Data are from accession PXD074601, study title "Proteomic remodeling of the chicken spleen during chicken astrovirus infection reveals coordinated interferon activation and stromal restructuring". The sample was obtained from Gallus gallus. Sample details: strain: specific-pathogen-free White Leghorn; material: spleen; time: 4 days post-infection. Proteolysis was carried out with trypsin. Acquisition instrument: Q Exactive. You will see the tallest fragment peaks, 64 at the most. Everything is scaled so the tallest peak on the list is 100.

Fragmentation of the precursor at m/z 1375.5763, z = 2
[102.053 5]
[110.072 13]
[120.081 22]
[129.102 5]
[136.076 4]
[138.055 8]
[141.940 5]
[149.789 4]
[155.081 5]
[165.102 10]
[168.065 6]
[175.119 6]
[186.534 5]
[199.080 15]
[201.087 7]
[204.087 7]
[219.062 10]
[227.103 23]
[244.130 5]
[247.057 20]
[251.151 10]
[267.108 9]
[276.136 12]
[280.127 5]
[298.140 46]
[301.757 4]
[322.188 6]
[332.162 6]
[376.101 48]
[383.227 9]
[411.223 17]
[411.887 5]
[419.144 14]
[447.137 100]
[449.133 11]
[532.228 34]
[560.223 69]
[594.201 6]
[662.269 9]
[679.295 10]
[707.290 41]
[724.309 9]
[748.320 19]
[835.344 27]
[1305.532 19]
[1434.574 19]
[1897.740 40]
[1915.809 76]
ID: C[Methylthio]PEALFQPSFLGMESC[Methylthio]GIHETTFN - 45% or C[Methylthio]PEAIFQPSFLGMESC[Methylthio]GIHETTFN - 45%
Observed mass: 2749.138 Da
Marked peaks (first sequence):
110.07 immonium H
120.08 immonium F
201.09 internal EA
219.06 a2
227.10 internal PE
247.06 b2
251.15 internal IH
267.11 internal HE
276.14 internal FQ
280.13 y2
298.14 internal PEA
332.16 internal PSF
376.10 b3
411.22 internal PEAL
419.14 a4
447.14 b4
532.23 a5
560.22 b5
679.30 a6
707.29 b6
748.32 y6
835.34 b7
1915.81 y17